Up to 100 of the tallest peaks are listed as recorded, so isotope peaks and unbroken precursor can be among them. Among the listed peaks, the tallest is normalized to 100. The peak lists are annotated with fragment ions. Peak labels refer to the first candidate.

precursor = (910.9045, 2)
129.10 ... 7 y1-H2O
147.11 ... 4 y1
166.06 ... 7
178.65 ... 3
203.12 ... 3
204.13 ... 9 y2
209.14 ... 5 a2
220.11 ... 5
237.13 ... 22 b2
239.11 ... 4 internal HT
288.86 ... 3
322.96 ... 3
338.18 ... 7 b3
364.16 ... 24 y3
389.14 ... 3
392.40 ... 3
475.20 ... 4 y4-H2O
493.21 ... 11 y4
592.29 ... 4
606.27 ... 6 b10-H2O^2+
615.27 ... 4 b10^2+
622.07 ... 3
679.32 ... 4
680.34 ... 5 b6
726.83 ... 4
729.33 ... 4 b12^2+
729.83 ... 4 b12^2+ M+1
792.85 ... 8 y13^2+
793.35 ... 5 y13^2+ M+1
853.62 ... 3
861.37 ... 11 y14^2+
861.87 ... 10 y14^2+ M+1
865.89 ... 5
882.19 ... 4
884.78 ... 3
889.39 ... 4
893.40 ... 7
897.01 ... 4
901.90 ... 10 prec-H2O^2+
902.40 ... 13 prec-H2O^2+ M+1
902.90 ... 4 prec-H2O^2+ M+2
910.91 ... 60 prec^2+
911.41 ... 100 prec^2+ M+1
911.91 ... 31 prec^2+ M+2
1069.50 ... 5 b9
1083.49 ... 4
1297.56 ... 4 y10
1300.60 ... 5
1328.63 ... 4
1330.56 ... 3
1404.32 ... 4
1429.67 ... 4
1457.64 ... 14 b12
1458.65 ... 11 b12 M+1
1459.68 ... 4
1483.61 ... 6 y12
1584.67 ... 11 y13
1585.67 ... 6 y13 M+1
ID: VHTGERPYEC[Carbamidomethyl]VEC[Carbamidomethyl]GK (confident, 99%)
Mass error: -2.0 ppm; Intensity explained: 80%

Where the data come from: Sample details: run type: standard. For these spectra the fragmentation method was HCD. Material: synthetic peptides.